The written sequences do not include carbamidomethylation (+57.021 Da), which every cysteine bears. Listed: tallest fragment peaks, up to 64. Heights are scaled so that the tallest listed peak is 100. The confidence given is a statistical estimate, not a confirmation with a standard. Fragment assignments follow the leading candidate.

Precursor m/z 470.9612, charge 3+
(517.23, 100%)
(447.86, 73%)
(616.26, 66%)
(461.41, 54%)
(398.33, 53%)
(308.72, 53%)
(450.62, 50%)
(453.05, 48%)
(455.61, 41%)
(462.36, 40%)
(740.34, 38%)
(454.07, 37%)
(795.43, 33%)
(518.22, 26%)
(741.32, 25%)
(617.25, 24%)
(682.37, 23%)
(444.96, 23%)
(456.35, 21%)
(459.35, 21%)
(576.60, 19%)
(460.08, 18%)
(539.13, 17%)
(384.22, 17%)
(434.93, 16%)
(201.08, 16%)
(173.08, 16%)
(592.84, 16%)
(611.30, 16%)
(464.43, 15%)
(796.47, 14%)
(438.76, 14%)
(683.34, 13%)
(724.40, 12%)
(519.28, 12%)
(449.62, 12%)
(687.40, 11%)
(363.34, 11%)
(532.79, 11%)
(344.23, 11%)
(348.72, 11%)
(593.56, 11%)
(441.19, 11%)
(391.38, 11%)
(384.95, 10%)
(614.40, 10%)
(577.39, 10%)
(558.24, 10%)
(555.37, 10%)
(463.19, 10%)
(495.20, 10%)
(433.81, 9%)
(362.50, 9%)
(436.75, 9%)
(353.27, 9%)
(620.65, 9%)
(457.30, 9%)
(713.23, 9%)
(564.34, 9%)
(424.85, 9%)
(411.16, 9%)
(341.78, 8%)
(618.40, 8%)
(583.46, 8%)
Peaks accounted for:
y4: 460.08
y5: 517.23
y6: 616.26
y6++: 308.72
y7: 687.40
y7++: 344.23
y11++: 592.84
b5: 611.30
b6: 724.40
b7: 795.43
b7++: 398.33
b8++: 447.86
b11++: 583.46
y5 M+1: 518.22
y6 M+1: 617.25
b7 M+1: 796.47
Rank 1: LIRIDLAVGDVVK (prob. 99%)
PTMs: none
Calculated mass: 1409.8606 Da
Explained intensity: 39%
Backbone bonds with an ion: 7 of 12
Residues the ladder does not order: R3-D5, D10-V11, V12-K13

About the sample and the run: Protease: trypsin. Fragmentation by CID. Expect fragment mass errors of up to 0.5 m/z.